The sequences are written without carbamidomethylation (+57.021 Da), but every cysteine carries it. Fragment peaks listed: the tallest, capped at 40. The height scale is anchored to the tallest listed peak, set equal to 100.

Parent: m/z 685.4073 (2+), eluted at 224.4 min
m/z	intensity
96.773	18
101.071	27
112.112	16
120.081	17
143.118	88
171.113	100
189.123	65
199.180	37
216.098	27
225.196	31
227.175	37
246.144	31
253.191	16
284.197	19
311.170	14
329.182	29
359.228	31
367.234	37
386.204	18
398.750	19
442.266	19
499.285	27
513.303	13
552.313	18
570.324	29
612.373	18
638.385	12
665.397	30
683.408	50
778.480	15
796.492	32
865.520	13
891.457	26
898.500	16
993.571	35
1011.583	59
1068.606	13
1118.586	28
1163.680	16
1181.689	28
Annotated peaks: y2 +LG (189.123) | y3 +G (246.144) | y4 +I (359.228) | b2 +LL (227.175) | b5 +TGQ (513.303) | b6 +G (570.324) | b7 +I (683.408) | b8 +L (796.492) | b10 +SQ (1011.583) | b12 +IG (1181.689) | y2-H2O (171.113) | b4-H2O (367.234) | b6-H2O (552.313) | b7-H2O (665.397) | b8-H2O (778.480) | b9-H2O (865.520) | b10-H2O (993.571) | b12-H2O (1163.680) | a2 (199.180) | int(SQ) (216.098) | int(GIL) (284.197) | int(LSQ-H2O) (311.170) | int(LSQ) (329.182) | int(SQIG) (386.204) | int(ILSQ) (442.266) | imm. Q (101.071)
Best candidate: LLTGQGILSQIGLG
Posterior probability: 99%
Alternatives: none close
Mods: none; Monoisotopic mass: 1368.7977 Da; Mass error: +1.7 ppm; Intensity explained: 70%; Bond coverage: 8 of 13; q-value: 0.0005; Peptide ends: one end was not made by the enzyme; Residues the ladder does not order: T3-Q5, S9-Q10, L13-G14

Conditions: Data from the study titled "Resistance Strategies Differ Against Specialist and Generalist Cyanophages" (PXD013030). Protein cleavage by trypsin. Precursors were fragmented using HCD; instrument: Q Exactive.